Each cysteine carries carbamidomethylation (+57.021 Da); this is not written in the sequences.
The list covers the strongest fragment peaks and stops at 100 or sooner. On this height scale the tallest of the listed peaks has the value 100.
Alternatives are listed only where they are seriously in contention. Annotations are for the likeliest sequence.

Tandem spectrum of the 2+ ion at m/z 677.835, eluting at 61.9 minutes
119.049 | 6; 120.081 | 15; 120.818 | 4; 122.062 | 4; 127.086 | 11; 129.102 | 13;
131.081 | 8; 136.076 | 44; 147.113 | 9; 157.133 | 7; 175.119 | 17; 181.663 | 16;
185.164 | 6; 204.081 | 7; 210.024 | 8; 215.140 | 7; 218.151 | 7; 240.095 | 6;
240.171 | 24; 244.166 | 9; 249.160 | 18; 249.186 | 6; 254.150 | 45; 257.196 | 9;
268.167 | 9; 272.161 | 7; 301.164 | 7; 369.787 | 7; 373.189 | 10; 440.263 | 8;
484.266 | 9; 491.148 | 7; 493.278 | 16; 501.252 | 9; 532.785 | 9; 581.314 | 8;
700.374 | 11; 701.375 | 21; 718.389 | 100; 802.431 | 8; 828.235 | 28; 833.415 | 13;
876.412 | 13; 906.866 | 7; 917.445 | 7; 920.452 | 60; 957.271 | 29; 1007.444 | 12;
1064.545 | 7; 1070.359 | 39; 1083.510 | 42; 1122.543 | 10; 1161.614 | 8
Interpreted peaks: 120.081: imm. F; 129.102: y1-H2O; 131.081: a2; 136.076: imm. Y; 147.113: y1; 218.151: y2; 244.166: a3; 254.150: b3-H2O; 272.161: b3; 373.189: int(PQF); 493.278: y4; 718.389: y6; 833.415: y7; 920.452: y8; 1083.510: y9
Call: ASLYSDPQFQAK (high, 99%)
Mods: none
Chemical formula: C61H91N15O20
Monoisotopic mass: 1353.6565 Da
Explained intensity: 48%
Protein match: Trehalose-binding lipoprotein LpqY (lpqY, P9WGU9)
Species: Mycobacterium tuberculosis

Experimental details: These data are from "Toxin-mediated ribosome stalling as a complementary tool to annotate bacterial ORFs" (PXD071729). Sample from Mycobacterium tuberculosis H37Rv. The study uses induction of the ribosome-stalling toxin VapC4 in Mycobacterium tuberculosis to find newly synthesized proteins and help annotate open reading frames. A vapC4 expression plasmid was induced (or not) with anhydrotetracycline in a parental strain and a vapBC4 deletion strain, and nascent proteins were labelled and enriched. Digestion of the proteins employed trypsin. The measurements were made on Orbitrap Eclipse.